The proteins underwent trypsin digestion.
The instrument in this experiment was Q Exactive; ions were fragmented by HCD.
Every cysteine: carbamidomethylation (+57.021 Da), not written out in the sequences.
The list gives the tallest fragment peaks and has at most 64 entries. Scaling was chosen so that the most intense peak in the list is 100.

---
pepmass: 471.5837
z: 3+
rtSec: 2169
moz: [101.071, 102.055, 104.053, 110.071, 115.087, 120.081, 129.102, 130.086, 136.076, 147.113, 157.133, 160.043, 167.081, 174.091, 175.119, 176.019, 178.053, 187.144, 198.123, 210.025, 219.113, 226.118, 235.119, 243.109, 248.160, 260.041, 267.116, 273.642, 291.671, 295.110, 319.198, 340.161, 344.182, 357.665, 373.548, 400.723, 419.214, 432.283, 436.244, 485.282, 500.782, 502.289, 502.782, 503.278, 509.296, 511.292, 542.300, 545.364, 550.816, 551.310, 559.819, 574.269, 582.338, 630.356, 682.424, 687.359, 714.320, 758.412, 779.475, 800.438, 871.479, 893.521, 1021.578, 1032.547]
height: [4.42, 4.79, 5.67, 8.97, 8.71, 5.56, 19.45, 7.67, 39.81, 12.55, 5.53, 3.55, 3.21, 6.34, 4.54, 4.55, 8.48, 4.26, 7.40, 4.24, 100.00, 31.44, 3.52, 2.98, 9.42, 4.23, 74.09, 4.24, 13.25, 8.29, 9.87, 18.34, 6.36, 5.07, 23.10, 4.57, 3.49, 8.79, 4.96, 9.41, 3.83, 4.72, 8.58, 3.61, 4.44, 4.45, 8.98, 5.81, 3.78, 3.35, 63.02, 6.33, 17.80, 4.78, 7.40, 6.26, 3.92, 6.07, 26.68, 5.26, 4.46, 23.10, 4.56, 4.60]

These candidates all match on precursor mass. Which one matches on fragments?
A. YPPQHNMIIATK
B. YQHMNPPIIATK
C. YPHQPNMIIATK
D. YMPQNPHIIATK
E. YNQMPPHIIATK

Best fit: D

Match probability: 0.99
Peak assignments:
ion	m/z
a2	267.116
y10++	559.819
immonium Y	136.076
PQ internal	226.118
y7	779.475
y10+++	373.548
y8	893.521
y1-H2O	129.102
PQN internal	340.161
y1	147.113
y3	319.198
y2	248.160
immonium H	110.071
y4	432.283
y9-NH3++	502.782
b2	295.110
y1-NH3	130.086
y6	682.424
PQ-CO internal	198.123
PQNPH internal	574.269
PQNPHI internal	687.359
y5	545.364
immonium M	104.053
y9-H2O++	502.289
y9	1021.578
y9++	511.292
immonium Q	101.071
y10-H2O++	550.816
PH internal	235.119
y10-NH3++	551.310
QN internal	243.109